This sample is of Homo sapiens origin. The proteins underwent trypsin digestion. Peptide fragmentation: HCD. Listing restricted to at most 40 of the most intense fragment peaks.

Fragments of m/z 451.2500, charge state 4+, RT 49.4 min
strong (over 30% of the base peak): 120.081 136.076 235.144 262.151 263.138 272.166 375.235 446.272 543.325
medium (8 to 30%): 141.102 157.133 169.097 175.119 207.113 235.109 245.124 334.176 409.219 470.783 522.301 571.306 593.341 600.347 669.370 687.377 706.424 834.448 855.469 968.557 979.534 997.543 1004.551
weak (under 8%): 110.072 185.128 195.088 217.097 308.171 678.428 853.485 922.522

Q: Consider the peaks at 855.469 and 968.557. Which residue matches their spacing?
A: Subtraction gives 113.088, which matches the residue mass of leucine or isoleucine (L/I) (113.084).

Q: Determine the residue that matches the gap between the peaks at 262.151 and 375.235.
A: The peaks are 113.084 apart, matching leucine or isoleucine (L/I) with residue mass 113.084.

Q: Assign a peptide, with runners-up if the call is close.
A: VYAILTHGIFSGPAISR (0.90)

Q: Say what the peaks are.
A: 446.272: y4 | 136.076: Y immonium | 235.144: a2 | 375.235: y3 | 272.166: y5^2+ | 543.325: y5 | 120.081: F immonium | 262.151: y2 | 263.138: b2 | 175.119: y1 | 157.133: int(AI-28) | 600.347: y6 | 687.377: y7 | 334.176: b3 | 968.557: b9 | 834.448: y8 | 1004.551: y10 | 235.109: int(YA) | 207.113: int(YA-28) | 855.469: b8 | 571.306: y11^2+ | 669.370: y7-18 | 169.097: int(PA) | 409.219: int(LTHG) | 141.102: int(PA-28) | 185.128: int(AI) | 110.072: H immonium | 195.088: int(HG) | 308.171: int(HGI)

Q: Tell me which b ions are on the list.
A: b2, b3, b8 and b9.